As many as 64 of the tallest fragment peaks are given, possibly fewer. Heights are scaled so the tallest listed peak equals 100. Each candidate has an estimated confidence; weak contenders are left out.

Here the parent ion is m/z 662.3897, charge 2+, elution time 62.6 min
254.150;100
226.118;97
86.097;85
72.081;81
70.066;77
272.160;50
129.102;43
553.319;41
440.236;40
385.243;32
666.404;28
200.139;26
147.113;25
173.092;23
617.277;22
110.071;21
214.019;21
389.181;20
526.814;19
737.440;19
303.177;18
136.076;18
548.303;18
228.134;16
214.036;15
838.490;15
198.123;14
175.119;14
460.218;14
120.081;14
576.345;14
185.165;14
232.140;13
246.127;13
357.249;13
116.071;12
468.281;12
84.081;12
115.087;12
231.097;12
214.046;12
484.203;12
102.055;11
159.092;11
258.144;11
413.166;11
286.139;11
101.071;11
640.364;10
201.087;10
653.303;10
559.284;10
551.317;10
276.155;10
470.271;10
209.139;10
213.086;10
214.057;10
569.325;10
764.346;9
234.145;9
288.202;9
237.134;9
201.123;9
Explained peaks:
175.119: y_1 +R
232.140: y_2 +G
303.177: y_3 +A
440.236: y_4 +H
553.319: y_5 +I
666.404: y_6 +I
737.440: y_7 +A
838.490: y_8 +T
470.271: y_9(2+) +T
526.814: y_10(2+) +L
576.345: y_11(2+) +V
173.092: b_2 +AT
272.160: b_3 +V
385.243: b_4 +L
254.150: b_3-H2O
468.281: b_5-H2O
569.325: b_6-H2O
640.364: b_7-H2O
357.249: a_4
201.123: int TV
72.081: V immonium
86.097: L/I immonium
110.071: H immonium
Peptide: ATVLTTAIIHAGR
P(correct): 99%
Also possible: none close
Mods: none | Chemical formula: C58H102N18O17 | Theoretical neutral mass: 1322.7670 Da | Precursor error: -1.7 ppm | Explained intensity: 48% | Bond coverage: 11 of 12 | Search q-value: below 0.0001 | Protein match: Dehydrogenase (CNAG_01540, J9W102) | Position in protein: 386-398 | Order not shown by the fragments: A1-T2

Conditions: The sample originates from Cryptococcus neoformans VNI. Sample details: strain: clinical isolate 2807 (VNI); material: cytoplasmic protein extract of yeast cells; medium: minimal medium. The proteins were cleaved with trypsin. Instrument for these spectra: Q Exactive HF.